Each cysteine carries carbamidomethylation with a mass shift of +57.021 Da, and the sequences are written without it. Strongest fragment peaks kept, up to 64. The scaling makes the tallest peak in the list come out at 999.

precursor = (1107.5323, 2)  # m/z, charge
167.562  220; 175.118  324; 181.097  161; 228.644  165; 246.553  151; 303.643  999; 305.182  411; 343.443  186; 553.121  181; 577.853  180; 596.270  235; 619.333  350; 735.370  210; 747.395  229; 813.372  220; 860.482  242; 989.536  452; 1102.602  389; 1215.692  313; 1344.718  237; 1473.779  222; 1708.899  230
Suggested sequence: GTSNM[Oxidation]SFEELLELQSQVGTK - 90%
Precursor mass error: -1.0 ppm; Explained intensity: 45%; Bonds covered: 9 of 19; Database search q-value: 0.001; From protein: Ribosomal RNA processing protein 36 homolog (RRP36, Q96EU6); Order not shown by the fragments: G1-F7, S15-V17, G18-K20
Assignments:
  305.182 y3
  619.333 y6
  747.395 y7
  860.482 y8
  989.536 y9
  1102.602 y10
  1215.692 y11
  1344.718 y12
  1473.779 y13

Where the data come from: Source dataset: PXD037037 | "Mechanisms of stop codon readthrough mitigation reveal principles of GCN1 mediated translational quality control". Organisms in this study: Caenorhabditis elegans and Homo sapiens. Proteolysis: trypsin. Fragmentation by HCD; spectra measured on Q Exactive HF.